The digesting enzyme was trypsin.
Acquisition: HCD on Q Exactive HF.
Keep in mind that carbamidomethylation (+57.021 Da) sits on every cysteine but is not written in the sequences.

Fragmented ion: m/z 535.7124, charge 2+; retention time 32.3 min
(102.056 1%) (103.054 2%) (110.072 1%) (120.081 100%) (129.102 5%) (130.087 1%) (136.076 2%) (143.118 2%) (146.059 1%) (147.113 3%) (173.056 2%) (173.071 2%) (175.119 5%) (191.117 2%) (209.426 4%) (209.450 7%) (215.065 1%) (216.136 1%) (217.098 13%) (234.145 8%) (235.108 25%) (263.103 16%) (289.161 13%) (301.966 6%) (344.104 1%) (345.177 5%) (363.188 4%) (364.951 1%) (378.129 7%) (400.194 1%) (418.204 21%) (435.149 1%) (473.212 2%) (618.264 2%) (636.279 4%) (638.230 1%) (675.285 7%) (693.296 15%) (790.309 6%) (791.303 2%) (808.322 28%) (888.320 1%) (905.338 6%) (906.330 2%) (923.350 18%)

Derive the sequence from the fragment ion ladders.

The precursor's neutral mass is 1069.410 Da, given m/z 535.7124 and charge 2+.

y ladder from the C-terminus, baseline water + proton = 19.018:
y1 175.119: +156.101 = R
y2 289.161: +114.042 = N
y3 418.204: +129.043 = E
y 636.279: +218.075 = possibly A + M(+15.99), or M + S (order not shown)
y 693.296: +57.017 = G
y 808.322: +115.026 = D
y 923.350: +115.028 = D
MH+ - last y ion: 147.07 = F

The b series is read from the N-terminus and starts from a proton (1.007):
b2 263.103: +262.096 = possibly D + F, or M + M (order not shown)
b3 378.129: +115.026 = D
b4 435.149: +57.020 = G

Partial sequence: FDDG<gap 218.075>ENR.

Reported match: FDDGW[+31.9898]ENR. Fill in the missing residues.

- W[+31.9898]: calculated 218.069, observed 218.075
Its calculated mass is 1069.410 Da, and the precursor gives 1069.410.

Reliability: highly likely, 90%
Interpreted peaks: 102.056 = immonium E, 120.081 = immonium F, 173.056 = internal DG, 175.119 = y(1), 235.108 = a(2), 263.103 = b(2), 289.161 = y(2), 378.129 = b(3), 400.194 = y(3)-H2O, 418.204 = y(3), 435.149 = b(4), 618.264 = y(4)-H2O, 636.279 = y(4), 675.285 = y(5)-H2O, 693.296 = y(5), 790.309 = y(6)-H2O, 791.303 = y(6)-NH3, 808.322 = y(6), 905.338 = y(7)-H2O, 906.330 = y(7)-NH3, 923.350 = y(7)